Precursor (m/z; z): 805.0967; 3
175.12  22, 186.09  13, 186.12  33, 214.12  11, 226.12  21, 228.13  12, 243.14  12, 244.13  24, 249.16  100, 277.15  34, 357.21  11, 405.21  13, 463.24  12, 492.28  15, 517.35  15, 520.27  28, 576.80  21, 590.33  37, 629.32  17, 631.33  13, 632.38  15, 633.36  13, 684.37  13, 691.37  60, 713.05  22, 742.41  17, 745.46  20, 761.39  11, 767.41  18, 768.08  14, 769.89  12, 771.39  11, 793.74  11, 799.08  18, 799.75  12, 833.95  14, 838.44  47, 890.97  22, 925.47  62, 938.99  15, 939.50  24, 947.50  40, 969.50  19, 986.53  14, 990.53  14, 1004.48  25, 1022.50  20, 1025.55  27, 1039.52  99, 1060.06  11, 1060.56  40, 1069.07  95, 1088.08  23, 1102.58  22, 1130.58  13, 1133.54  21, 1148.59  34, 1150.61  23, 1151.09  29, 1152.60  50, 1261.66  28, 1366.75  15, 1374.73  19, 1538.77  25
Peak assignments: 175.12 is y(1) | 405.21 is y(3) | 590.33 is y(5) | 691.37 is y(6) | 838.44 is y(7) | 925.47 is y(8) | 463.24 is y(8)²⁺ | 1039.52 is y(9) | 1152.60 is y(10) | 576.80 is y(10)²⁺ | 1538.77 is y(14) | 769.89 is y(14)²⁺ | 833.95 is y(15)²⁺ | 890.97 is y(16)²⁺ | 947.50 is y(17)²⁺ | 1025.55 is y(19)²⁺ | 1069.07 is y(20)²⁺ | 713.05 is y(20)³⁺ | 1150.61 is y(21)²⁺ | 277.15 is b(2) | 633.36 is b(6) | 1148.59 is b(11) | 1022.50 is y(9)-NH3 | 938.99 is y(17)-NH3²⁺ | 1060.06 is y(20)-H2O²⁺ | 1060.56 is y(20)-NH3²⁺ | 1130.58 is b(11)-H2O | 249.16 is a(2) | 186.12 is internal-KG | 226.12 is internal-SGV-H2O | 228.13 is internal-LN | 243.14 is internal-NK | 244.13 is internal-SGV | 357.21 is internal-SGVL | 939.50 is y(17)-NH3²⁺ M+1
Candidates, best first:
#1 IYSGVLNKGDTILNSFTGKTER | about even
#2 IYSGVLNKGDTLLNSFTGKTER | about even
Observed mass: 2412.268 Da

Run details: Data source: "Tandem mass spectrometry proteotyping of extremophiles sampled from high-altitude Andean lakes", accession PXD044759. Environmental isolates cultivated from high-altitude Andean lakes were identified by tandem mass spectrometry proteotyping and compared with 16S rRNA gene sequencing. This dataset holds the shotgun proteome of isolate SS13, a potential new genus related to Chromatiaceae/Alteromonadaceae, searched against a Rheinheimera pan-proteome and its own genome-derived database. The peptides come from proteins digested with trypsin. Spectra from Q Exactive HF.